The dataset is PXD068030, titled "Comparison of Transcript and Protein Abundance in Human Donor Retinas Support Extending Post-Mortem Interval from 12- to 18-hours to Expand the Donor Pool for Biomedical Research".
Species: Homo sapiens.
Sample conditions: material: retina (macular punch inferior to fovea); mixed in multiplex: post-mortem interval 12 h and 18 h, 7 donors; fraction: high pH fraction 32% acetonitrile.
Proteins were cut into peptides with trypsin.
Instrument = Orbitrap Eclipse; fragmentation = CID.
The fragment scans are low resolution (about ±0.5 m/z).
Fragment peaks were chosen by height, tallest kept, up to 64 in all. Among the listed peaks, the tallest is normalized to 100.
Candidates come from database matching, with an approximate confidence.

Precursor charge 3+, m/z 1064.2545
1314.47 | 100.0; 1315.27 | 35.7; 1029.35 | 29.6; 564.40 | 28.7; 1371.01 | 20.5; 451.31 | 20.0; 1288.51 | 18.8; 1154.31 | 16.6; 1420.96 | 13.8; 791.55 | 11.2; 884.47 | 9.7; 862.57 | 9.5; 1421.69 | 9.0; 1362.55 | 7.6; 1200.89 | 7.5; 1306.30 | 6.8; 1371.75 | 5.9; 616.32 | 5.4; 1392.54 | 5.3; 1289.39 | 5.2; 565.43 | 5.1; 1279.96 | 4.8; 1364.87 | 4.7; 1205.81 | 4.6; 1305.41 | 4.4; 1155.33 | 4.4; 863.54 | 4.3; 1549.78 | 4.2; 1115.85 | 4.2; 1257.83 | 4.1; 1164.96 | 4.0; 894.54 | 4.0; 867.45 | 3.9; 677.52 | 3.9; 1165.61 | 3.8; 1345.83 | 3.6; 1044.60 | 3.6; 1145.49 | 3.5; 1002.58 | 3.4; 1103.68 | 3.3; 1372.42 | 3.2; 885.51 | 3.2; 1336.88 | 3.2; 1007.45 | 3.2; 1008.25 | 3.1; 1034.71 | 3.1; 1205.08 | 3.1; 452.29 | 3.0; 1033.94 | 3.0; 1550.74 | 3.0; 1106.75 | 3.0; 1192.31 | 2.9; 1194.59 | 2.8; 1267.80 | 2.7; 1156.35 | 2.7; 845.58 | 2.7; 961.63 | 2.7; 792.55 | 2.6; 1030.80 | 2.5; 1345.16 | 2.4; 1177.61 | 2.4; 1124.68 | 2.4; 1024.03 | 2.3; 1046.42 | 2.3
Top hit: ISTSLNPGNPVNNQIFLQEYVANLLK[+304.2071]
Estimated probability: 90%
Elemental formula: C138[13C]7H233N35[15N]2O43
Theoretical neutral mass: 3189.7359 Da
Mass error: +1.8 ppm
Protein match: Exportin-1 (XPO1, O14980)
Organism: Homo sapiens
Observed mass: 3189.742 Da
Stretches of unproven order: I1-L5, P7-N9, P10-N12, N13-I15, F16-E19
Peak labels: 451.31 -> y1 | 452.29 -> y1 13C | 564.40 -> y2 | 565.43 -> y2 13C | 616.32 -> b6 | 677.52 -> y3 | 791.55 -> y4 | 792.55 -> y4 13C | 845.58 -> y5-NH3 | 862.57 -> y5 | 863.54 -> y5 13C | 867.45 -> b9-NH3 | 884.47 -> b9 | 885.51 -> b9 13C | 961.63 -> y6 | 1124.68 -> y7 | 1154.31 -> y17++ | 1177.61 -> b12-NH3 | 1194.59 -> b12 | 1257.83 -> b23++ | 1288.51 -> y20++ | 1314.47 -> b24++ | 1345.16 -> y21++ | 1371.01 -> b25++ | 1549.78 -> b15 | 1550.74 -> b15 13C